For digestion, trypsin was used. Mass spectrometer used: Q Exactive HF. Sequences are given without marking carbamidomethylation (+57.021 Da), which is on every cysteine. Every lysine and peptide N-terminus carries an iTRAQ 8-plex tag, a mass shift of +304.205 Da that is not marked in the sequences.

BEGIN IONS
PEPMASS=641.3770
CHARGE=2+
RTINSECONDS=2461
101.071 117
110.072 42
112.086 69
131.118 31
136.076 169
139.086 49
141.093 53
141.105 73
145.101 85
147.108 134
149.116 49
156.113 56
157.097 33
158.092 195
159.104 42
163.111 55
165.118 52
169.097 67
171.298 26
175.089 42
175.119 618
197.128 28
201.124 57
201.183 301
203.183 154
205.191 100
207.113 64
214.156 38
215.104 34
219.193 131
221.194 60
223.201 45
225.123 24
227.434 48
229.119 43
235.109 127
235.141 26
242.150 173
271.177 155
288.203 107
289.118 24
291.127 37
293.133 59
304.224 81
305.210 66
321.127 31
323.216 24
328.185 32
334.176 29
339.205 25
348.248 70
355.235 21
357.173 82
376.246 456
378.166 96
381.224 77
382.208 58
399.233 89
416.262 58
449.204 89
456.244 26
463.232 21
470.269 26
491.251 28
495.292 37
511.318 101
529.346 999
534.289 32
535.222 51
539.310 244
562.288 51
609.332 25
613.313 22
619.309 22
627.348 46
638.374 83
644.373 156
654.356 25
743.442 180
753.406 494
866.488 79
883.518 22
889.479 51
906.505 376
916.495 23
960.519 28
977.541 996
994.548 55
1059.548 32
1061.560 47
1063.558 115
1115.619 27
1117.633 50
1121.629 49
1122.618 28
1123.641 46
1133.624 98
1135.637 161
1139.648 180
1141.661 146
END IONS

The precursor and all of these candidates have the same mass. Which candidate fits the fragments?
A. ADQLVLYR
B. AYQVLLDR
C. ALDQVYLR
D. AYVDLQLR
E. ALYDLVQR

D, peptide AYVDLQLR. Ion types: b and y; matched: 3 for A, 5 for B, 5 for C, 13 for D and 3 for E.

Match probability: 99%
Peak assignments: 101.071 imm(Q), 112.086 imm(R-NH3), 136.076 imm(Y), 158.092 y1-NH3, 175.119 y1, 201.124 internal DL-CO, 214.156 internal LQ-CO, 215.104 internal VD, 229.119 internal DL, 242.150 internal LQ, 271.177 y2-NH3, 288.203 y2, 305.210 whole tag, 328.185 internal VDL, 355.235 internal LQL, 376.246 b1, 378.166 internal YVD, 399.233 y3-NH3, 416.262 y3, 456.244 internal VDLQ, 491.251 internal YVDL, 511.318 a2, 529.346 y4, 539.310 b2, 627.348 y5-NH3, 638.374 b3, 644.373 y5, 743.442 y6, 753.406 b4, 866.488 b5, 889.479 y7-NH3, 906.505 y7, 994.548 b6